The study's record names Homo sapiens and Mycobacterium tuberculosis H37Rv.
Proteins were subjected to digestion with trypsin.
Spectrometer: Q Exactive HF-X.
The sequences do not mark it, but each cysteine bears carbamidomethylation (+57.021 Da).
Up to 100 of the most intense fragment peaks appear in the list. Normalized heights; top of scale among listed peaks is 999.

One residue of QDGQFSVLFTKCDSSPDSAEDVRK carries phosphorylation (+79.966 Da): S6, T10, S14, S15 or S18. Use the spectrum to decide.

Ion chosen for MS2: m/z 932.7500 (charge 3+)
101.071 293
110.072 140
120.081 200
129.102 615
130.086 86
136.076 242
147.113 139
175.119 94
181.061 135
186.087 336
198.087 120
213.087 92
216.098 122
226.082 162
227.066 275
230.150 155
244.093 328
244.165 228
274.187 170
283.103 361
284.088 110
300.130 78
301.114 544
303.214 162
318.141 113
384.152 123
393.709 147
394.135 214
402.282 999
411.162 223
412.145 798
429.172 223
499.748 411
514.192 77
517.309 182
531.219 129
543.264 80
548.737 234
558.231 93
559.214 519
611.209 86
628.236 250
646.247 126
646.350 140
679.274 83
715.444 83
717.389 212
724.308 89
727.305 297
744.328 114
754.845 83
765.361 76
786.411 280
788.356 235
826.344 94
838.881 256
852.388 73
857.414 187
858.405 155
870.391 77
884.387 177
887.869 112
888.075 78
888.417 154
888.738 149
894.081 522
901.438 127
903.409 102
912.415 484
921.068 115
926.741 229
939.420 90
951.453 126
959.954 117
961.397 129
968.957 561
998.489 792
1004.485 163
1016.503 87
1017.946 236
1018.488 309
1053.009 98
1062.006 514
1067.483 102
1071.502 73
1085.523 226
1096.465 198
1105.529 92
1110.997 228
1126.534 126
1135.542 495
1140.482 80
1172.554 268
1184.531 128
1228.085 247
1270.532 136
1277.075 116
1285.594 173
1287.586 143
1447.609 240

The modification is located at S18, i.e. QDGQFSVLFTKCDSSPDS(+79.97)AEDVRK. Modification at S18 explains y9++ at 548.737, y7 at 884.387 and y9 at 1096.465; modification at S15 does not. y9++ at 548.737, y7 at 884.387 and y9 at 1096.465 can be explained by S18 but not by S14. When tested against y9++ at 548.737, y7 at 884.387 and y9 at 1096.465, the placement at S18 holds and the placement at T10 does not.

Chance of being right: 99%
Peak assignments: y1 at 147.11, y2 at 303.21, y3 at 402.28, y4 at 517.31, y5 at 646.35, y6 at 717.39, y7 at 884.39, y9 at 1096.47, y9++ at 548.74, y11 at 1270.53, y15++ at 887.87, y16++ at 961.40, y17++ at 1017.95, y18++ at 1067.48, y19++ at 1111.00, y20++ at 1184.53, y22++ at 1277.08, b2 at 244.09, b3 at 301.11, b4 at 429.17, y1-H2O at 129.10, y1-NH3 at 130.09, y7-H3PO4 at 786.41, y7-H3PO4++ at 393.71, y8-H3PO4 at 901.44, y9-H3PO4 at 998.49, y9-H3PO4++ at 499.75, y10-H3PO4 at 1085.52, y10-H3PO4++ at 543.26, y11-H3PO4 at 1172.55, y12-H3PO4 at 1287.59, y13-H3PO4 at 1447.61, y13-H3PO4++ at 724.31, y14-H3PO4++ at 788.36, y15-H3PO4++ at 838.88, y16-H3PO4++ at 912.42, y17-H3PO4++ at 968.96, y18-H3PO4++ at 1018.49, y19-H3PO4++ at 1062.01, y20-H3PO4++ at 1135.54, y22-H3PO4++ at 1228.09, y23-H3PO4++ at 1285.59, b2-H2O at 226.08, b2-NH3 at 227.07, b3-H2O at 283.10, b3-NH3 at 284.09, b4-H2O at 411.16, b4-NH3 at 412.15, b5-H2O at 558.23, b5-NH3 at 559.21, b6-NH3 at 646.25, b7-H2O at 744.33, b8-H2O at 857.41, b8-NH3 at 858.41, b9-H2O at 1004.49, b10-H2O at 1105.53, b13-H2O++ at 754.85, a1 at 101.07, a2 at 216.10, p-H2O+++ at 926.74, internal-GQ at 186.09, internal-PD at 213.09, internal-TK at 230.15, Imm-F at 120.08